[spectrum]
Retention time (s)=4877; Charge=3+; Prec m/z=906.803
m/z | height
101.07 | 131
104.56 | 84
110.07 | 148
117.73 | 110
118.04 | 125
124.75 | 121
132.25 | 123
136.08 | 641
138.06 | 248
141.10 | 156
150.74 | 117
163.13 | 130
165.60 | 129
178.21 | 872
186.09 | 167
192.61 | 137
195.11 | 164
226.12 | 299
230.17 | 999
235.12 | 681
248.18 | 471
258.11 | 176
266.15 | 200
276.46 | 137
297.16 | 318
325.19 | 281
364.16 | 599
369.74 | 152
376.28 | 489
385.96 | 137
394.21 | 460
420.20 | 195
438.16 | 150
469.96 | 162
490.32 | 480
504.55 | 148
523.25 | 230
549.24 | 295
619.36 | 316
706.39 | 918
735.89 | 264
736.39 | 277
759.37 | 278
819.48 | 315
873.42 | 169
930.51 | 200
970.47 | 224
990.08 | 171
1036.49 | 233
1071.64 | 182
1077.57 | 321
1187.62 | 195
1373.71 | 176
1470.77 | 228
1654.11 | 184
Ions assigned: 376.28: y1 | 490.32: y2 | 619.36: y3 | 706.39: y4 | 819.48: y5 | 1077.57: y7 | 1373.71: y10 | 1470.77: y11 | 735.89: y11++ | 186.09: b2 | 420.20: b4 | 549.24: b5 | 873.42: b8 | 1036.49: b9 | 930.51: y6-H2O | 1187.62: y8-H2O | 266.15: PPA internal | 297.16: PAQ internal | 325.19: PQV internal | 364.16: PHE internal | 394.21: PPAQ internal | 523.25: PPAQE internal | 101.07: imm Q | 110.07: imm H | 136.08: imm Y | 230.17: whole tag | 736.39: y11++ isotope
Sequence: GQPHEPQVYVLPPAQEELSENK(tmt), 0.99
Mods: a TMT 6/10/11-plex tag on K22; Monoisotopic mass: 2717.3863 Da; Explained intensity: 60%; Bond coverage: 13 of 21; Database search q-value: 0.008

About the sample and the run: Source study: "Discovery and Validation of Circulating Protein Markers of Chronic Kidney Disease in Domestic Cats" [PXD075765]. The sample comes from Felis catus. The proteins had been digested by trypsin. Mass spectrometer used: Orbitrap Fusion Lumos.